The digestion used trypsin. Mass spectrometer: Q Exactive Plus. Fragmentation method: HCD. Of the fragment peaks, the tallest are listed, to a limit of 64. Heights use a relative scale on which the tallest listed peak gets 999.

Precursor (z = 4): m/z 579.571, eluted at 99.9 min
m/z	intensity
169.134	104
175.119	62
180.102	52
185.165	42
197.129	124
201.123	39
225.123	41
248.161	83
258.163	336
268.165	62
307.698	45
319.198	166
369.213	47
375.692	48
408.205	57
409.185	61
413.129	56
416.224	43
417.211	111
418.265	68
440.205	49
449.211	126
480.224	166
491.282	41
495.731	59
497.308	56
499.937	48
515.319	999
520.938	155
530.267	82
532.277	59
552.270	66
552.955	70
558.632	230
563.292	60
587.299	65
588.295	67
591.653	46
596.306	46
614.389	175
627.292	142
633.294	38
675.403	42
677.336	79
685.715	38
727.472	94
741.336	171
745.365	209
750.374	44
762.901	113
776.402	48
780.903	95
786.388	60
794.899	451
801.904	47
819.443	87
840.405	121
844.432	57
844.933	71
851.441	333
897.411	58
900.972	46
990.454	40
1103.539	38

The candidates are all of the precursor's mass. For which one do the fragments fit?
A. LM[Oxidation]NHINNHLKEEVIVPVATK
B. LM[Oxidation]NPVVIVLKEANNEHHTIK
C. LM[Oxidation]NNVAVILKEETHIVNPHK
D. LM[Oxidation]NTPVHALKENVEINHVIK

Answer: A

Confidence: 99%
Peaks accounted for: b2-CH4SO+ at 197.129 | y4-NH3++ at 201.123 | y2+ at 248.161 | y5++ at 258.163 | int. PVA at 268.165 | y6++ at 307.698 | y3+ at 319.198 | int. PVAT at 369.213 | y4+ at 418.265 | b8++ at 495.731 | y5-H2O+ at 497.308 | y5+ at 515.319 | b13+++ at 530.267 | b9++ at 552.270 | y6+ at 614.389 | y18+++ at 685.715 | y7+ at 727.472 | b12++ at 745.365 | b13-NH3++ at 786.388 | b13++ at 794.899 | b14++ at 851.441 | b15++ at 900.972 | b8+ at 990.454 | b9+ at 1103.539